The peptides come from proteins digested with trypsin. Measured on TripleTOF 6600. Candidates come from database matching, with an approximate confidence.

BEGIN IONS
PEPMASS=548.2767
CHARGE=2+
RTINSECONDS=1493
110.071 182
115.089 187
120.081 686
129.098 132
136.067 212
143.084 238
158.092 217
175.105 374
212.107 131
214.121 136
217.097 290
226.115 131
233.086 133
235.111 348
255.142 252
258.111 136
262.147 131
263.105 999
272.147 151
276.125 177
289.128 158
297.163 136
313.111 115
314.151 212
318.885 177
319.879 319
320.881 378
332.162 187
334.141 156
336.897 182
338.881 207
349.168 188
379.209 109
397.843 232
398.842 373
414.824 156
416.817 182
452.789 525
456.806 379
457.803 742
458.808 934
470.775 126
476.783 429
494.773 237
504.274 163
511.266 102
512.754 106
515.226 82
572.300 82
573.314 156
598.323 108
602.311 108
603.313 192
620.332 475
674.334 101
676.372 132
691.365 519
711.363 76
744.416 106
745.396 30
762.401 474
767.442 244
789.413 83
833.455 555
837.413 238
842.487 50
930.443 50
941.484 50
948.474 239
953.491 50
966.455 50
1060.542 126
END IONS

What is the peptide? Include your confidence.
FDAAAATVSSR (prob. 0.99)

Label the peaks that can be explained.
immonium F (120.081); y1-NH3 (158.092); a2 (235.111); y2 (262.147); b2 (263.105); y3-NH3 (332.162); b3 (334.141); y6-NH3 (603.313); y6 (620.332); y7-NH3 (674.334); y7 (691.365); y8-NH3 (745.396); y8 (762.401); y9 (833.455); y10 (948.474)

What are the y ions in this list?
y2, y6, y7, y8, y9 and y10.

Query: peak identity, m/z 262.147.
m/z 262.147 is labelled y2, which refers to the last 2 residues (SR), charge 1+.